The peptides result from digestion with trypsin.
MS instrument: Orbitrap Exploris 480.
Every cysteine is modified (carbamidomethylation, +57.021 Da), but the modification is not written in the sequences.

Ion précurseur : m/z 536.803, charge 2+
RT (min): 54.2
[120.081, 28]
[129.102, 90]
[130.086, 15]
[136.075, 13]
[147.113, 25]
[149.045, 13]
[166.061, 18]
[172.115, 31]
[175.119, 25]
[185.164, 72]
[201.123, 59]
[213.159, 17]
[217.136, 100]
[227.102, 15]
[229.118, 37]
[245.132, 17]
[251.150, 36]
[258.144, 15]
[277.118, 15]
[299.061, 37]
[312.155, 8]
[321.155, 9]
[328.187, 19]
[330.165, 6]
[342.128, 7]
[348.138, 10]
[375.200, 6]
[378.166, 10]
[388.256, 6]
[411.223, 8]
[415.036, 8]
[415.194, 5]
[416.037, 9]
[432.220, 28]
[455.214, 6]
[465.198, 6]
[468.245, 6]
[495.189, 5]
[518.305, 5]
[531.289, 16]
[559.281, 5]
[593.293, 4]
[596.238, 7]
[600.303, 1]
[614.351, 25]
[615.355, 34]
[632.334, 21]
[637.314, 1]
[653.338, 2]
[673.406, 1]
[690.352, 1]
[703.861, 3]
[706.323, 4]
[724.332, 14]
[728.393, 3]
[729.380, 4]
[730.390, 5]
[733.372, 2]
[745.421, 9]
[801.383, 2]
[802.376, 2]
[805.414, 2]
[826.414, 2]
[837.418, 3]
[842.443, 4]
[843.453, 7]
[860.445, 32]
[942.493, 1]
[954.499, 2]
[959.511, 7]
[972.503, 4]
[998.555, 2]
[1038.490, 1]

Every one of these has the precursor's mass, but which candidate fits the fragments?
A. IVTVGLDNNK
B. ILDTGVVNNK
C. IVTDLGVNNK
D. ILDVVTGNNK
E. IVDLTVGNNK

Choose E, IVDLTVGNNK.

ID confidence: 0.99
Peak annotations:
129.10	y1-H2O
130.09	y1-NH3
147.11	y1
185.16	a2
213.16	b2
258.14	internal-TVG
312.16	internal-DLT-H2O
328.19	b3
330.17	internal-DLT
375.20	y3
415.19	y4-NH3
432.22	y4
531.29	y5
632.33	y6
728.39	y7-NH3
745.42	y7
842.44	y8-H2O
860.45	y8
942.49	y9-NH3
959.51	y9